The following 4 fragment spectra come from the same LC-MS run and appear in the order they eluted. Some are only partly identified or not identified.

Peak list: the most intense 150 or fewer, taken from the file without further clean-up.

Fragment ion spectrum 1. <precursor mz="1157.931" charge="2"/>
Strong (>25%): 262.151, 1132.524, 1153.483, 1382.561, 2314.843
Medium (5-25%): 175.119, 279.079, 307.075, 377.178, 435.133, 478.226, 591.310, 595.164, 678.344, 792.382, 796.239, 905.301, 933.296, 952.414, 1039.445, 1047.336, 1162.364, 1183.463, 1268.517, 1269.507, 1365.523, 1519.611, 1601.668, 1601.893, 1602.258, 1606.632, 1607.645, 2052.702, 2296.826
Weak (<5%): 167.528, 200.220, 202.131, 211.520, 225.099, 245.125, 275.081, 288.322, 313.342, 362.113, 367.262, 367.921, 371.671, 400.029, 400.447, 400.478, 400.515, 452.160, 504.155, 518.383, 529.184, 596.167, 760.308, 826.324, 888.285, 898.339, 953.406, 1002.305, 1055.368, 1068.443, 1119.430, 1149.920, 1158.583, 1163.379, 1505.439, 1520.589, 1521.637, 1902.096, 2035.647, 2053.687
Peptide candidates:
1. C(pyrocam)YQC(cam)NSHNDNSC(cam)NSITDSR, 0.75
Neutral mass: 2313.847 Da
Peak labels:
175.119  y1
262.151  y2
377.178  y3
478.226  y4
591.310  y5
678.344  y6
792.382  y7
952.414  y8
1039.445  y9
1153.483  y10
1268.517  y11
1382.561  y12
1519.611  y13
760.308  y13++
307.075  b2
435.133  b3
595.164  b4
796.239  b6
933.296  b7
1047.336  b8
1162.364  b9
245.125  y2-NH3
1365.523  y12-NH3
279.079  a2
905.301  a7
2314.843  prec
225.099  internal-SH
275.081  internal-C(cam)N
362.113  internal-C(cam)NS
452.160  internal-YQC(cam)
596.167  b4 13C

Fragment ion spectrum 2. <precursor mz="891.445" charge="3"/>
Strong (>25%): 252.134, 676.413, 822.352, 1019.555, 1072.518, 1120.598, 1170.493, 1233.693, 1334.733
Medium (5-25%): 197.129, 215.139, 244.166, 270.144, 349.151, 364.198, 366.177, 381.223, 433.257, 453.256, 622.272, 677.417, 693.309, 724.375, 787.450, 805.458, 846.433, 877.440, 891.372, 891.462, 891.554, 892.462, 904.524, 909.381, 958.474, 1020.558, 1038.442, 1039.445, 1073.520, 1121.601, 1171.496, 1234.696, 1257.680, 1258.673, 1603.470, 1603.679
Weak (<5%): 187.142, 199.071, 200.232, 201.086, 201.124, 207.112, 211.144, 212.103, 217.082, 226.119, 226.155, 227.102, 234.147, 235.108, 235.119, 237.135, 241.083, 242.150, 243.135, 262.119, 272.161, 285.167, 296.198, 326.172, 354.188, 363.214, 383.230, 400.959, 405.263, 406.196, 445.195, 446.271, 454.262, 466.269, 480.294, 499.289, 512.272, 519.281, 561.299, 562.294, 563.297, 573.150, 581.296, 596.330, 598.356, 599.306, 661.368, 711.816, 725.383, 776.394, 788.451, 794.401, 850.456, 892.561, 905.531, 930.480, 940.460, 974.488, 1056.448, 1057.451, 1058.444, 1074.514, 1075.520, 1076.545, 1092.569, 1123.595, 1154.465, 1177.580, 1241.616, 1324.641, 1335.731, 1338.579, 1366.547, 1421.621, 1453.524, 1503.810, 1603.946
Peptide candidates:
1. RQS(ph)VAAESFNPATITDVEPVVHPK, 0.98
PTMs: phosphorylation on S3; Matched intensity: 76%; Backbone bonds with an ion: 17 of 23; Source protein: Camp-dependent protein kinase regulatory chain,putative (G4LUC8); Organism: Schistosoma mansoni; Neutral mass: 2671.313 Da
Peak labels:
244.166  y2
381.223  y3
480.294  y4
676.413  y6
805.458  y7
904.524  y8
1019.555  y9
1120.598  y10
1233.693  y11
1334.733  y12
285.167  b2
622.272  b5
693.309  b6
822.352  b7
909.381  b8
1056.448  b9
1170.493  b10
1338.579  b12
226.155  y2-H2O
363.214  y3-H2O
364.198  y3-NH3
787.450  y7-H2O
354.188  b3-H3PO4
453.256  b4-H3PO4
724.375  b7-H3PO4
958.474  b9-H3PO4
1038.442  b9-H2O
1072.518  b10-H3PO4
1421.621  b13-H2O
197.129  internal-PV
199.071  internal-ES-H2O
201.086  internal-AE
207.112  internal-SF-CO
212.103  internal-NP
215.139  internal-TI
217.082  internal-ES
227.102  internal-EP
235.108  internal-SF
235.119  internal-HP
237.135  internal-VH
242.150  internal-VAA
252.134  internal-PAT-H2O
262.119  internal-FN
270.144  internal-PAT
296.198  internal-PVV
326.172  internal-VEP
349.151  internal-SFN
383.230  internal-PATI
433.257  internal-PVVH
445.195  internal-TDVE
599.306  internal-PATITD
454.262  b4-H3PO4 13C
677.417  y6 13C
725.383  b7-H3PO4 13C
788.451  y7-H2O 13C
905.531  y8 13C
1020.558  y9 13C
1039.445  b9-H2O 13C
1057.451  b9 13C
1073.520  b10-H3PO4 13C
1074.514  b10-H3PO4 13C2
1075.520  b10-H3PO4 13C3
1121.601  y10 13C
1171.496  b10 13C
1234.696  y11 13C
1335.731  y12 13C

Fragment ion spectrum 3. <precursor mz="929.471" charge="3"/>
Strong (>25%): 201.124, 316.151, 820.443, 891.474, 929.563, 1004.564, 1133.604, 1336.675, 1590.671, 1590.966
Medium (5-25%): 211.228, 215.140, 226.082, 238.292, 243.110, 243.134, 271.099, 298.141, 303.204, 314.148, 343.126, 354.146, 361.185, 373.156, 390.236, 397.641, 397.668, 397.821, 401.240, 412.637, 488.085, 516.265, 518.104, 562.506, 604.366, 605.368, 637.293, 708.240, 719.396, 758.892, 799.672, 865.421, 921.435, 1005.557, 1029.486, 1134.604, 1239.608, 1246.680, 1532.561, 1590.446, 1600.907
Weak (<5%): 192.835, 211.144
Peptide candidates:
1. TVDISYGGETGFNQAIELATDTLSGVK, 0.90
PTMs: none; Matched intensity: 52%; Backbone bonds with an ion: 12 of 26; Source protein: Eukaryotic peptide chain release factor subunit 1 (G4LVG1); Organism: Schistosoma mansoni; Neutral mass: 2785.391 Da
Peak labels:
303.204  y3
390.236  y4
604.366  y6
719.396  y7
820.443  y8
891.474  y9
1004.564  y10
1133.604  y11
1246.680  y12
201.124  b2
316.151  b3
516.265  b5
298.141  b3-H2O
215.140  internal-TL
243.110  internal-NQ
243.134  internal-IE
314.148  internal-NQA
605.368  y6 13C
1134.604  y11 13C

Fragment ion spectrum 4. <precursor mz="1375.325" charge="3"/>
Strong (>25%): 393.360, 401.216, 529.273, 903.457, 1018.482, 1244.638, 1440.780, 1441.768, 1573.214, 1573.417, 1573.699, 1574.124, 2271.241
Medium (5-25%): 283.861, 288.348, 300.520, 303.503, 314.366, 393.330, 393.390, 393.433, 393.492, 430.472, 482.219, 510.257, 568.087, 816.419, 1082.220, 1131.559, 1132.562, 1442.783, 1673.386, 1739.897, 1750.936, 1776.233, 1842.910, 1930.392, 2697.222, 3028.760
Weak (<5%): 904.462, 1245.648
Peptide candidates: none found
Neutral mass: 4122.953 Da

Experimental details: This one is from Schistosoma mansoni. Enzyme: trypsin.